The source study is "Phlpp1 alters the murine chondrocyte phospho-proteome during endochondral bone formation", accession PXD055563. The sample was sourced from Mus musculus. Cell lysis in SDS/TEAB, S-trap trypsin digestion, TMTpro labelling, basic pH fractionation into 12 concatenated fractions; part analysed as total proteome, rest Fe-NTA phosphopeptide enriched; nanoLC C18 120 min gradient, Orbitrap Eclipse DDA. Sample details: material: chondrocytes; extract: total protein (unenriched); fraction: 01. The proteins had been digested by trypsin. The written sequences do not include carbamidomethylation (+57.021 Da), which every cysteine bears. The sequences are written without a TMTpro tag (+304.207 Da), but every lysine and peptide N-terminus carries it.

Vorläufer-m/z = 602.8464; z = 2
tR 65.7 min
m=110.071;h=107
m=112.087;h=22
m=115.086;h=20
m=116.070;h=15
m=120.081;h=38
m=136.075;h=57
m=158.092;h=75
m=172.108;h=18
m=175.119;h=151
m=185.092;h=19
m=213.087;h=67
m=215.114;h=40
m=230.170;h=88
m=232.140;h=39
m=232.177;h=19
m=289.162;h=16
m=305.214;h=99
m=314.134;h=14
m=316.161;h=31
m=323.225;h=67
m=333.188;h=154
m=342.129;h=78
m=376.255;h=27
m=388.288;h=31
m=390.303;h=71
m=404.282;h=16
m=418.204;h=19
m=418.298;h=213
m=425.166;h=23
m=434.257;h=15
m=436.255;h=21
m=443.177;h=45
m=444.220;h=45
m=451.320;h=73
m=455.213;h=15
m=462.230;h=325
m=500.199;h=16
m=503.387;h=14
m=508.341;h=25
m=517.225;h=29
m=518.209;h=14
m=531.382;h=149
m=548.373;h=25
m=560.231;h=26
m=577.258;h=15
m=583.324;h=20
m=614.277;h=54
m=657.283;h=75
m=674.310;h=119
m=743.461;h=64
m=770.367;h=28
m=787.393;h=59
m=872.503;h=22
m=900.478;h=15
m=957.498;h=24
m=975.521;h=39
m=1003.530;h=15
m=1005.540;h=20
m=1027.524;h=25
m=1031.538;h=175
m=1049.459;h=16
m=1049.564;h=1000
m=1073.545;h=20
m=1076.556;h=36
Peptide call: LLPDETGR
Confidence: secure
Theoretical neutral mass: 1203.6784 Da
Error: -0.1 ppm
Share of listed intensity explained: 46%
Bonds covered: 7 of 7
Order not shown by the fragments: none
Peak assignments: y4 at 462.230, b1 at 418.298, y3 at 333.188, y1 at 175.119, b2 at 531.382, y6 at 674.310, whole tag at 305.214, int(PDE) at 342.129, y6-NH3 at 657.283, y1-NH3 at 158.092, a1 at 390.303, b4 at 743.461, y7 at 787.393, int(PDET) at 443.177, y4-H2O at 444.220, y2-NH3 at 215.114, y2 at 232.140, y3-NH3 at 316.161, y7-NH3 at 770.367, y5-NH3 at 560.231, b5 at 872.503, immonium R-NH3 at 112.087, int(PDETG) at 500.199, int(LPDE) at 455.213, y5 at 577.258, a2 at 503.387